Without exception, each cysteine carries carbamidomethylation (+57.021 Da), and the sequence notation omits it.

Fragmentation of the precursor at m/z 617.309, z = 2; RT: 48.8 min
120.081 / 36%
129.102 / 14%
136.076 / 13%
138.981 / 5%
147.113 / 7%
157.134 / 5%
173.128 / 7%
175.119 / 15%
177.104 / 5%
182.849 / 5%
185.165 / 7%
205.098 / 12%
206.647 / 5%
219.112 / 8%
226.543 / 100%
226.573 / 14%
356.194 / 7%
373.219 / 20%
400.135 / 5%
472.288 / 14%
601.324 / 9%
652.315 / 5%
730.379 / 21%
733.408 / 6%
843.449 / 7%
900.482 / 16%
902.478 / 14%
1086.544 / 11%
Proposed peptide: FGEGLEEVPTR
Assignment confidence: 0.99
Other candidates: nothing close
Mods: none; Molecular formula: C54H84N14O19; Intensity explained: 44%; Observed mass: 1232.603 Da
Peak annotations: 120.081: immonium F; 730.379: y6; 373.219: y3; 900.482: y8; 175.119: y1; 472.288: y4; 205.098: b2; 1086.544: y10; 601.324: y5; 356.194: y3-NH3; 843.449: y7; 177.104: a2

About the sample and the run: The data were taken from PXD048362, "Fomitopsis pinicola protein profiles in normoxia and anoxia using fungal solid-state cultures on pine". Sample source (organism): Fomitopsis pinicola. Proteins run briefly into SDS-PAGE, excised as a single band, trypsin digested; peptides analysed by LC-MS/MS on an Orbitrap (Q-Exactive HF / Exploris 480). Digestion was done with trypsin. What were the spectra measured on? Orbitrap Exploris 480.